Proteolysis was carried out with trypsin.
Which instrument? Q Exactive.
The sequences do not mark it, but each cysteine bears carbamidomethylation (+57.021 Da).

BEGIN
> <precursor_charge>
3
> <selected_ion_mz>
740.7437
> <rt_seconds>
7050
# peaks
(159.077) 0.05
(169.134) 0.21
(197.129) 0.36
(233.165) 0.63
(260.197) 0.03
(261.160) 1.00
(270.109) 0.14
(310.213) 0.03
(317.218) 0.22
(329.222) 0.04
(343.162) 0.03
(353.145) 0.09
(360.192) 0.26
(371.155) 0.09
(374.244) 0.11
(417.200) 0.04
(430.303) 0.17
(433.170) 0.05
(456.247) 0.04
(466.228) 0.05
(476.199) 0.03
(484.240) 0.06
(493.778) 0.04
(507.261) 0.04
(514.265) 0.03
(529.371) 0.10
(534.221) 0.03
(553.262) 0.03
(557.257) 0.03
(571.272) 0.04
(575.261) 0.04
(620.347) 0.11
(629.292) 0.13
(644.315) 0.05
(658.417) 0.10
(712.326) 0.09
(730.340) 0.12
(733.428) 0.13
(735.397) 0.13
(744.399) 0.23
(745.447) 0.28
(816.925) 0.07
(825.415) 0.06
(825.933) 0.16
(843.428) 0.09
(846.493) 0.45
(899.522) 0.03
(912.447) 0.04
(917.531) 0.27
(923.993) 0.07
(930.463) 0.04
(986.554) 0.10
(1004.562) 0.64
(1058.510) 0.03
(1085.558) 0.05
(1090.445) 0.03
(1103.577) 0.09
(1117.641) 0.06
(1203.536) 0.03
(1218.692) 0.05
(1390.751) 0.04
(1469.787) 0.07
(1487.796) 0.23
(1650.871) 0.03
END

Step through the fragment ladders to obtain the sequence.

For precursor m/z 740.7437 and charge 3+: neutral mass 2219.209 Da.

y ladder (C-terminus first), start = water + proton (19.018):
y2 260.197: +241.179 = a mass that would fit K + L/I
y3 317.218: +57.021 = G
y4 430.303: +113.085 = L/I
y5 529.371: +99.068 = V
y6 658.417: +129.046 = E
y7 745.447: +87.030 = S
y8 846.493: +101.046 = T
y9 917.531: +71.038 = A
y10 1004.562: +87.031 = S
y11 1117.641: +113.079 = L/I
y12 1218.692: +101.051 = T
y14 1390.751: +172.059 = a mass that would fit D + G
y15 1487.796: +97.045 = P
y16 1650.871: +163.075 = Y
How far from the last y ion to MH+? 569.35 = a gap, not read here

Here is the b series, read from the N-terminus and starting from a proton (1.007):
b2 261.160: +260.153 = a mass that would fit F + L/I
b3 374.244: +113.084 = L/I
b ion 733.428: +359.184 = a gap, not read here
b ion 1103.577: +370.149 = a gap, not read here

b 374.244 plus y 1650.871 differs from the neutral mass plus two protons by 196.11 = a mass that would fit P + V

Sequence with mass gaps: (260.153 Da)L(196.11 Da)YP(172.059 Da)TLSATSEVLG(241.179 Da). L is written for L/I.

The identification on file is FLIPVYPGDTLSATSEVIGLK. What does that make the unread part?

The gap of 260.153 is FL, calculated 260.152.
The gap of 196.11 is PV, calculated 196.121.
The gap of 172.059 is GD, calculated 172.048.
The gap of 241.179 is LK, calculated 241.179.
Total: 2219.209 Da calculated, 2219.209 Da from the precursor.

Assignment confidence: secure
Marked peaks: y2 (260.197), y3 (317.218), y4 (430.303), y5 (529.371), y6 (658.417), y7 (745.447), y8 (846.493), y9 (917.531), y10 (1004.562), y11 (1117.641), y12 (1218.692), y14 (1390.751), y15 (1487.796), y15++ (744.399), y16 (1650.871), y16++ (825.933), y18++ (923.993), b2 (261.160), b3 (374.244), b6 (733.428), b10 (1103.577), y9-H2O (899.522), y10-H2O (986.554), y10-H2O++ (493.778), y15-H2O (1469.787), y15-H2O++ (735.397), y16-H2O++ (816.925), b10-H2O (1085.558), a2 (233.165), int SA (159.077), int PV-CO (169.134), int PV (197.129), int PGD (270.109), int IPV (310.213), int PVY (360.192), int PGDT (371.155), int DTLS (417.200), int YPGD (433.170), int PGDTL (484.240), int PVYPG (514.265), int PGDTLS (571.272), int PVYPGD (629.292)